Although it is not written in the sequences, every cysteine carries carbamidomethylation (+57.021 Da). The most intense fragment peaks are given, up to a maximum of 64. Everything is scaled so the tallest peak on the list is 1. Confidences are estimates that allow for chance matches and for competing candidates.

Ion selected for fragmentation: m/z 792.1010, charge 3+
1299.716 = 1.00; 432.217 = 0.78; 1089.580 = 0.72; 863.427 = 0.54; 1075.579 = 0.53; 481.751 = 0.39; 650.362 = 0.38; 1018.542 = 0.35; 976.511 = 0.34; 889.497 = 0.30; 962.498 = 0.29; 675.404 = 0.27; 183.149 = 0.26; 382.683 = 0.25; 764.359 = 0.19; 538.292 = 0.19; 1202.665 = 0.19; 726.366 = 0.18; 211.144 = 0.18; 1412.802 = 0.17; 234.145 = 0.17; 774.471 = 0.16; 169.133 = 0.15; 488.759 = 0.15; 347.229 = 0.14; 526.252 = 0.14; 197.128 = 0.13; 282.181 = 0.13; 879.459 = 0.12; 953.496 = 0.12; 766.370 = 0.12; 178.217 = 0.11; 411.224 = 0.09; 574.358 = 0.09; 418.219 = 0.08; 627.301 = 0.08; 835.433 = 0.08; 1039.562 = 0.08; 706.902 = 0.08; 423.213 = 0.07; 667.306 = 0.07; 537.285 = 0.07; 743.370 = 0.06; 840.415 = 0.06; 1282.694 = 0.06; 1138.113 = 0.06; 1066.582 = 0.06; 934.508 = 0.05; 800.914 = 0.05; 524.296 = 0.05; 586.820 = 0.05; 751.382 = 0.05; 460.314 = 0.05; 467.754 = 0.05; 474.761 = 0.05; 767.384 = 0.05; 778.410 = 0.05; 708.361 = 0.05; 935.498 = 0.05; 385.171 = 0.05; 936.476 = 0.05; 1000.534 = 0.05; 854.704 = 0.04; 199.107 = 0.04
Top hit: VPTADLEHVLPLAEDVTNILSK 99%
Modifications: none
Molecular formula: C106H176N26O35
Monoisotopic mass: 2373.2791 Da
Intensity explained: 79%
Bonds covered: 16 of 21
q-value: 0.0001
Taxon: Macaca mulatta
Neutral mass: 2373.281 Da
Stretches of unproven order: T3-E7, S21-K22
Fragment matches:
1299.716 = 1.00 y12; 432.217 = 0.78 b8^2+; 1089.580 = 0.72 y10; 863.427 = 0.54 b8; 1075.579 = 0.53 b10; 481.751 = 0.39 b9^2+; 650.362 = 0.38 y12^2+; 1018.542 = 0.35 y9; 976.511 = 0.34 ?; 889.497 = 0.30 y8; 962.498 = 0.29 b9; 675.404 = 0.27 y6; 183.149 = 0.26 internal-LP-28; 382.683 = 0.25 ?; 764.359 = 0.19 ?; 538.292 = 0.19 b10^2+; 1202.665 = 0.19 y11; 726.366 = 0.18 b7; 211.144 = 0.18 internal-LP; 1412.802 = 0.17 y13; 234.145 = 0.17 y2; 774.471 = 0.16 y7; 169.133 = 0.15 a2; 488.759 = 0.15 ?; 347.229 = 0.14 y3; 526.252 = 0.14 internal-PLAED; 197.128 = 0.13 b2; 282.181 = 0.13 internal-PLA; 879.459 = 0.12 ?; 953.496 = 0.12 ?; 766.370 = 0.12 ?; 178.217 = 0.11 ?; 411.224 = 0.09 internal-PLAE; 574.358 = 0.09 y5; 418.219 = 0.08 ?; 627.301 = 0.08 internal-PTADLE; 835.433 = 0.08 a8; 1039.562 = 0.08 ?; 706.902 = 0.08 y13^2+; 423.213 = 0.07 b8-18^2+; 667.306 = 0.07 ?; 537.285 = 0.07 ?; 743.370 = 0.06 ?; 840.415 = 0.06 ?; 1282.694 = 0.06 y12-17; 1138.113 = 0.06 y21^2+; 1066.582 = 0.06 ?; 934.508 = 0.05 ?; 800.914 = 0.05 b15^2+; 524.296 = 0.05 ?; 586.820 = 0.05 b11^2+; 751.382 = 0.05 ?; 460.314 = 0.05 y4; 467.754 = 0.05 ?; 474.761 = 0.05 ?; 767.384 = 0.05 ?; 778.410 = 0.05 ?; 708.361 = 0.05 b7-18; 935.498 = 0.05 ?; 385.171 = 0.05 internal-PTAD; 936.476 = 0.05 ?; 1000.534 = 0.05 y9-18; 854.704 = 0.04 ?; 199.107 = 0.04 internal-PT

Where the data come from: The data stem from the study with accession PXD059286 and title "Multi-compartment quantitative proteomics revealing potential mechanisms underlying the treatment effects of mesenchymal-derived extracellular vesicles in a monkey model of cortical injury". Sample species: Macaca mulatta. Sample details: material: depleted plasma; health: cortical injury of primary motor cortex; time: 14 days after injury (before second infusion). Protease used: trypsin. Mass spectrometer Orbitrap Fusion Lumos, fragmentation HCD.